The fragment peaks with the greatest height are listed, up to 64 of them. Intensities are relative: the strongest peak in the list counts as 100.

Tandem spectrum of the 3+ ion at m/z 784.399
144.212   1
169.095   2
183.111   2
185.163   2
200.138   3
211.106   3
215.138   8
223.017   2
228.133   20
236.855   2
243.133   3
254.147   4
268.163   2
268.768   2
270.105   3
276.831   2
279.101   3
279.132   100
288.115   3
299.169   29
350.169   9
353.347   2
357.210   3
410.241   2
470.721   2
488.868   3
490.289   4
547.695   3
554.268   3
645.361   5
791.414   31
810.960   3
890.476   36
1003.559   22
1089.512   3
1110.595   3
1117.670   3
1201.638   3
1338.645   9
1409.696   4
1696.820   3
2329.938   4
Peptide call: INALTAASEAAC[Cysteinyl]LIVSVDETIK (confidence 40%) or something else (confidence 60%)
Measured neutral mass: 2350.175 Da
Marked peaks: 200.138 (a2), 211.106 (b2-NH3), 215.138 (int. LT), 228.133 (b2), 270.105 (int. ASE-H2O), 288.115 (int. ASE), 299.169 (b3), 357.210 (int. ALTA), 490.289 (y4), 791.414 (y7), 890.476 (y8), 1003.559 (y9), 1338.645 (y11), 1409.696 (y12), 1696.820 (y15)

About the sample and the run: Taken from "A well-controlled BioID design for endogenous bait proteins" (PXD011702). The origin of the sample is Homo sapiens. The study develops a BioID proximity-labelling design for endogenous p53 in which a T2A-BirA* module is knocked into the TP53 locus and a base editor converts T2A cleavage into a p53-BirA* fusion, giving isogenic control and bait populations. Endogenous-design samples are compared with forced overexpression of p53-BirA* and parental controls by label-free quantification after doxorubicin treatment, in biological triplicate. Proteins were subjected to digestion with trypsin. The data come from Q Exactive. The software merged each recognised isotope cluster into one peak at charge 1.